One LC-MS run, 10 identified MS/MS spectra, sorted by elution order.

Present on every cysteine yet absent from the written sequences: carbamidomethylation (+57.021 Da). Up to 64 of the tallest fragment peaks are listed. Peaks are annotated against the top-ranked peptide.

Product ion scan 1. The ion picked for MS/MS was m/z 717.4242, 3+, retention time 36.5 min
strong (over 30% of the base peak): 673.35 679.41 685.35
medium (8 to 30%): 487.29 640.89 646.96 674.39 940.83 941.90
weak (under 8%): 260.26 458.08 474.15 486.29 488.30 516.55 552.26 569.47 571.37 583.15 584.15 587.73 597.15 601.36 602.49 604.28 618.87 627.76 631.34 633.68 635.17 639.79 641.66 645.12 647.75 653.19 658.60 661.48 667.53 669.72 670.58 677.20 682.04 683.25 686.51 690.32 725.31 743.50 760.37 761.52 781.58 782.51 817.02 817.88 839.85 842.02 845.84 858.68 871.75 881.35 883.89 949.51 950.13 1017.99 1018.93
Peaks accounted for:
- y5, 631.34
- y13(2+), 782.51
- b4, 474.15
- b11(2+), 646.96
- b16-H2O(2+), 940.83
- y17-H2O(3+) or b17-H2O(3+), 673.35
- y17(3+) or b17(3+), 679.41
Putative peptide: DTEQIKKAHLKKVLKHHP
Conf.: fairly high, 90%
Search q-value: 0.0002 | Neutral mass: 2149.251 Da

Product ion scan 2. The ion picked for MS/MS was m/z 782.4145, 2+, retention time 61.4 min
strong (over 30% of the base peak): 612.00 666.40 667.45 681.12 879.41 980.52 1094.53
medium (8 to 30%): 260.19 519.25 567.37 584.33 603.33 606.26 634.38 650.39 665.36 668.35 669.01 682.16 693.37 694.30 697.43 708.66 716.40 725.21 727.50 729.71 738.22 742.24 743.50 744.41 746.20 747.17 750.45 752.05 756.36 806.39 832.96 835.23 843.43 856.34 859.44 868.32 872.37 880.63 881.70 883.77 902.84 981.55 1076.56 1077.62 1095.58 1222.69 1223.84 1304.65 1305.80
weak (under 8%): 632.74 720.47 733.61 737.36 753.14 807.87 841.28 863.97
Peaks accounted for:
- y2 +LK, 260.19
- y5 +SGD, 519.25
- y6 +S, 606.26
- y7 +S, 693.37
- y9 +VS, 879.41
- y10 +T, 980.52
- y11 +N, 1094.53
- y12 +K, 1222.69
- y12(2+), 612.00
- y14(2+) +II, 725.21
- b5, 584.33
- b13, 1304.65
- y11-H2O, 1076.56
- b5-NH3, 567.37
- y10 iso1, 981.55
- y11 iso1, 1095.58
- y12 iso1, 1223.84
- b13 iso1, 1305.80
Putative peptide: DIIKNTVSSSSGDLK
Conf.: high, 99%
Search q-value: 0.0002 | Neutral mass: 1562.814 Da

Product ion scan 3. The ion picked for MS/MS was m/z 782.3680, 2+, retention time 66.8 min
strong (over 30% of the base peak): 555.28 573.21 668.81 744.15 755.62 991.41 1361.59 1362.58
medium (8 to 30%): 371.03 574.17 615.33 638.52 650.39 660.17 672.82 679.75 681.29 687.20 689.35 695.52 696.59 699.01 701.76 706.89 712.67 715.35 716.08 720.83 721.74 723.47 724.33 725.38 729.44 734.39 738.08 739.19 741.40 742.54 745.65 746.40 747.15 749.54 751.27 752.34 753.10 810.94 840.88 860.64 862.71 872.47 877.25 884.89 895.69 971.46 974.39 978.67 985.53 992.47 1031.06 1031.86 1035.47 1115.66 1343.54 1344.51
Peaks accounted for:
- y6, 573.21
- y7 +N, 687.20
- y13(2+), 668.81
- b6, 689.35
- b8 +ST, 877.25
- b9 +N, 991.41
- b13, 1361.59
- b9-NH3, 974.39
- b13-H2O, 1343.54
- b13-NH3, 1344.51
- y6 iso1, 574.17
- b9 iso1, 992.47
- b13 iso1, 1362.58
Putative peptide: DIFAKNSTNPDGTPS
Conf.: fairly high, 90%
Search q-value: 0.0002 | Neutral mass: 1562.721 Da

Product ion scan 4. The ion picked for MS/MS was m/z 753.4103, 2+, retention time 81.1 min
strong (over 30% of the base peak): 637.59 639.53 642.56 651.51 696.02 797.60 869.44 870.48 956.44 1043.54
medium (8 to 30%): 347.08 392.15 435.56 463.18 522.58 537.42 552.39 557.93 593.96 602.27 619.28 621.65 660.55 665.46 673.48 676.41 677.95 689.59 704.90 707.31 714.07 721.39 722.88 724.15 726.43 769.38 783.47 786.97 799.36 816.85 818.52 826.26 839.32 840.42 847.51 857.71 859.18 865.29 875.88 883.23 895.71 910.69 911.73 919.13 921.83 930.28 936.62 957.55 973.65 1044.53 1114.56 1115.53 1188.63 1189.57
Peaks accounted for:
- y4, 602.27
- y5 +A, 673.48
- y7 +PV, 869.44
- y8 +S, 956.44
- y9 +S, 1043.54
- y10 +A, 1114.56
- y10(2+), 557.93
- y11(2+) +Y, 639.53
- y12(2+) +L, 696.02
- b3 +DLY, 392.15
- b4 +A, 463.18
- b11, 1188.63
- b12(2+) +I, 651.51
- b6-H2O, 619.28
- y7 iso1, 870.48
- y8 iso1, 957.55
- y9 iso1, 1044.53
- y10 iso1, 1115.53
- b11 iso1, 1189.57
Putative peptide: DLYASSPVARKIW
Conf.: high, 99%
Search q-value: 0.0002 | Neutral mass: 1504.806 Da

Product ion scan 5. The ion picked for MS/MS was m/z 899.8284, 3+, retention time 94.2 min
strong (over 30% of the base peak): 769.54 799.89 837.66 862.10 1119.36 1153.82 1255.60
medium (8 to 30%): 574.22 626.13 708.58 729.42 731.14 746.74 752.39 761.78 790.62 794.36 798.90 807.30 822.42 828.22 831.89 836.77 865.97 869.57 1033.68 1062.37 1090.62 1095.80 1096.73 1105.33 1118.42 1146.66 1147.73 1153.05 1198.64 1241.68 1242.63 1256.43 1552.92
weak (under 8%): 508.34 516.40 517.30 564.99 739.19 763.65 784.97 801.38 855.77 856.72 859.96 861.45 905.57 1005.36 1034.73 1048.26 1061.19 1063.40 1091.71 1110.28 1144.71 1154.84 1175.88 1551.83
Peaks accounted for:
- y10, 1144.71
- y11 +P, 1241.68
- y14 +PNV, 1551.83
- b8, 905.57
- b9 +K, 1033.68
- b10 +L, 1146.66
- b10(2+), 574.22
- b19(2+), 1062.37
- b19(3+), 708.58
- b21(2+) +IC, 1198.64
- b21(3+), 799.89
- b22(2+) +I, 1255.60
- b9 iso1, 1034.73
- b10 iso1, 1147.73
- y11 iso1, 1242.63
Putative peptide: DKRFSGTIKLPNVPRPNMAICILG
Conf.: fairly high, 90%
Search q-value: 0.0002 | Neutral mass: 2696.463 Da

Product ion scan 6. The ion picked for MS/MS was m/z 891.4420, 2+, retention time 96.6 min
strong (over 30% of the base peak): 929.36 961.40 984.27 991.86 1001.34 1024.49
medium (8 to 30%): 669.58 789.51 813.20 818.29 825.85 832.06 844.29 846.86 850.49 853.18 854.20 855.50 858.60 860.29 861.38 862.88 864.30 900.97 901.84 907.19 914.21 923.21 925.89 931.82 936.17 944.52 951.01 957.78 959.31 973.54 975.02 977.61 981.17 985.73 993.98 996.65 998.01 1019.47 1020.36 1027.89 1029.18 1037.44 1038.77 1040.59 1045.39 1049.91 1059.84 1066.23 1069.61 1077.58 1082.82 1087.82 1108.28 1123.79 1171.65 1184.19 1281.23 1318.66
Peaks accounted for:
- b7, 669.58
- b9 +M(+15.99)Q, 944.52
- b11 +NI, 1171.65
- b12 +F, 1318.66
- b10-H2O, 1040.59
Putative peptide: DAKLAGIM(+15.99)QNIFEQST
Conf.: fairly high, 90%
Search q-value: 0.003 | Neutral mass: 1780.869 Da

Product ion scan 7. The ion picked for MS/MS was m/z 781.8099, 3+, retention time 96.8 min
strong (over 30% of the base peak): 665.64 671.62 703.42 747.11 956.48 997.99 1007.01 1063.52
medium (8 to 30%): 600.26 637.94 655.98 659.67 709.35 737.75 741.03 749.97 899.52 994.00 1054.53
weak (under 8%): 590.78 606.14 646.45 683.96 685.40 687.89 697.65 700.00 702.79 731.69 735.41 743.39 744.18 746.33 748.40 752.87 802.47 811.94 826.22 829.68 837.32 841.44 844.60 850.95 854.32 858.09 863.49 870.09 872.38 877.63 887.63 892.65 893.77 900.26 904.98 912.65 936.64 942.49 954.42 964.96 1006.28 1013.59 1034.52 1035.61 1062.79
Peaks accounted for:
- y9, 1034.52
- b18(2+), 899.52
- b18(3+), 600.26
- b19(2+) +I, 956.48
- b20(2+) +T, 1007.01
- b20(3+), 671.62
- b21(2+) +L, 1063.52
- b21(3+), 709.35
- b22(3+) +L, 747.11
- b21-H2O(2+) or b21-NH3(2+), 1054.53
Putative peptide: AIKKVGILGATGTVGQRFITLLS
Conf.: fairly high, 90%
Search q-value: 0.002 | Neutral mass: 2342.408 Da

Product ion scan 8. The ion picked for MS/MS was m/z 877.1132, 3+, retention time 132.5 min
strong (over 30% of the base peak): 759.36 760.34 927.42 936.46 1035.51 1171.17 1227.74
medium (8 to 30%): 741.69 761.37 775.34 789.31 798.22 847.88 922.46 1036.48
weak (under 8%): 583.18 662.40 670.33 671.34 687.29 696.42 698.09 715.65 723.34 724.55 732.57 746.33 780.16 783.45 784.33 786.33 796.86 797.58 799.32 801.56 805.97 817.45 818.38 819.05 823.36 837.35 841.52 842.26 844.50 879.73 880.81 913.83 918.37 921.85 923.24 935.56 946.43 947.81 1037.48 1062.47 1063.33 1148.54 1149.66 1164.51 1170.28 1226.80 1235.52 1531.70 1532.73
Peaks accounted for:
- y6, 662.40
- y7 +P, 759.36
- y10 +LYI, 1148.54
- b7, 817.45
- b10 +AFE, 1164.51
- b13(2+) +VMS, 741.69
- b16(2+) +LYI, 936.46
- b18(2+) +PR, 1062.47
- b22(3+), 847.88
- b6-NH3, 687.29
- y14(2+) or b14(2+), 798.22
- b16-H2O(2+) or b16-NH3(2+), 927.42
- y9 or b9, 1035.51
- y7 iso1, 760.34
- y10 iso1, 1149.66
Putative peptide: DKSFPEIAFEVMSLYIPRSEISA
Conf.: high, 99%
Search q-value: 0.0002 | Neutral mass: 2628.318 Da

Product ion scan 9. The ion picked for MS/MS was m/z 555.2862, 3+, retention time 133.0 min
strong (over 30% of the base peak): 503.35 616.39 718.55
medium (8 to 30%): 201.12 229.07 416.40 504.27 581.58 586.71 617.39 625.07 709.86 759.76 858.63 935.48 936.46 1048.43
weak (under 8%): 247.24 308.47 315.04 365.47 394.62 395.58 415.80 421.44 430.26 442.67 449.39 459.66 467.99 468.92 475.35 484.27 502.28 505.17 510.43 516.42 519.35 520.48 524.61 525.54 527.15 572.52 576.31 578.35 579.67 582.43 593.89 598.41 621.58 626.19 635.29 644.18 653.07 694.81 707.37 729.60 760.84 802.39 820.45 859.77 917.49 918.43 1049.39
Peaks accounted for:
- y4, 416.40
- y5 +S, 503.35
- y6 +L, 616.39
- y7 +L, 729.60
- y7(2+), 365.47
- y8 +E, 858.63
- y12(2+), 653.07
- y13(2+) +M, 718.55
- b2 +DL, 229.07
- b4 +MD, 475.35
- b5 +T, 576.31
- b8 +TEE, 935.48
- b9 +L, 1048.43
- b10(2+) +L, 581.58
- b11(2+) +S, 625.07
- b14(2+) +GLV, 759.76
- y6-H2O, 598.41
- a2, 201.12
- y11-H2O(2+) or y11-NH3(2+), 586.71
- y5 iso1, 504.27
- y6 iso1, 617.39
- y8 iso1, 859.77
- b8 iso1, 936.46
- b9 iso1, 1049.39
Putative peptide: DLMDTTEELLSGLVK
Conf.: high, 99%
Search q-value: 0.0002 | Neutral mass: 1662.837 Da

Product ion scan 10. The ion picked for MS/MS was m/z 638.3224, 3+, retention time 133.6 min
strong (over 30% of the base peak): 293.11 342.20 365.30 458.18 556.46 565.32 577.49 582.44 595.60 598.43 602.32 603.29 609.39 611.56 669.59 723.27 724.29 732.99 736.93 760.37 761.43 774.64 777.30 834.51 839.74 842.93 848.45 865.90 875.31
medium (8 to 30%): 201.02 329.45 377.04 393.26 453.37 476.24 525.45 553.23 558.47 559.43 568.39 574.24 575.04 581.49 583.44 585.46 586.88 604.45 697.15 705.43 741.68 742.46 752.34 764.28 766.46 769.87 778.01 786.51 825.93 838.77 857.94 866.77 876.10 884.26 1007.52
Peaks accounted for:
- y3 +FAQ, 365.30
- y5 +SI, 565.32
- y7 +TG, 723.27
- b3 +DLI, 342.20
- b7, 760.37
- b16(2+), 848.45
- b17(2+) +A, 884.26
- b11-H2O(2+), 586.88
- y7 iso1, 724.29
- b7 iso1, 761.43
Putative peptide: DLIDTTTPYGLTGSIFAQ
Conf.: fairly high, 90%
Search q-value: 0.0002 | Neutral mass: 1911.945 Da

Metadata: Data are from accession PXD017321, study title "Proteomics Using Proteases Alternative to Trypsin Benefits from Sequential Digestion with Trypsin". The sample is from Schizosaccharomyces pombe OY26. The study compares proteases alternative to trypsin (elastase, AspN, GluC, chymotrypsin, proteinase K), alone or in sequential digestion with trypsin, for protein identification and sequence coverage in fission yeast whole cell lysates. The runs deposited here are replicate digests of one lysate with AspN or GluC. Conditions of this sample: strain: oy26; material: whole cell lysate; extract: in-gel digest with AspN. The sample was digested using Asp-N. Fragmentation by CID; spectra measured on LTQ Orbitrap Elite. Fragment m/z values are accurate only to about 0.5.